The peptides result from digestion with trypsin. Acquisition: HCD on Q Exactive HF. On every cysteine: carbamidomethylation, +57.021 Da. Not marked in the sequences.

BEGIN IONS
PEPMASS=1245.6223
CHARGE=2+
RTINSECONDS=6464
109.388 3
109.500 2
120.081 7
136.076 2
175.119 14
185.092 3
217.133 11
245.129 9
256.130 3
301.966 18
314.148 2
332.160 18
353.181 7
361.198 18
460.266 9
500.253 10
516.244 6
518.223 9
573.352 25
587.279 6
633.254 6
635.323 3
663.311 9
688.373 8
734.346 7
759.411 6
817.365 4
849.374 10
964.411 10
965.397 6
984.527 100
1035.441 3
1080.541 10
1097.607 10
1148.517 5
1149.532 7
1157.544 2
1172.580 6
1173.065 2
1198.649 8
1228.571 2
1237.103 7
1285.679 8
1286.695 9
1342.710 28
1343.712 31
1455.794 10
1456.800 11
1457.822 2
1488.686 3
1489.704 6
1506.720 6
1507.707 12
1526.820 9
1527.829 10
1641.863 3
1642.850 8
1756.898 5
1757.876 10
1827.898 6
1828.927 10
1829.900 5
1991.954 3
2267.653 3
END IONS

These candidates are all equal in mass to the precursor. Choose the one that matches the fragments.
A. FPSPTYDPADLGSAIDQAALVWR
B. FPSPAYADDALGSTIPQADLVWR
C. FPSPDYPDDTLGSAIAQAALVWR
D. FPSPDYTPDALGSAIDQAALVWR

Pick B, FPSPAYADDALGSTIPQADLVWR. Matching the b and y ions to the spectrum gives 7 for A, 26 for B, 7 for C and 7 for D.

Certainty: 0.99
Annotation:
120.081: immonium F
136.076: immonium Y
175.119: y1
185.092: int. PS
217.133: a2
245.129: b2
256.130: int. SPA
314.148: b3-H2O
332.160: b3
353.181: int. PSPA
361.198: y2
460.266: y3
500.253: b5
516.244: int. PSPAY
518.223: int. PAYAD
573.352: y4
587.279: int. PSPAYA
633.254: int. PAYADD
635.323: a6
663.311: b6
688.373: y5
734.346: b7
759.411: y6
849.374: b8
964.411: b9
984.527: y8
1035.441: b10
1097.607: y9
1148.517: b11
1198.649: y10
1237.103: precursor-NH3^2
1285.679: y11
1342.710: y12
1343.712: y12 M+1
1455.794: y13
1456.800: y13 M+1
1488.686: b15-H2O
1506.720: b15
1526.820: y14
1527.829: y14 M+1
1641.863: y15
1756.898: y16
1827.898: y17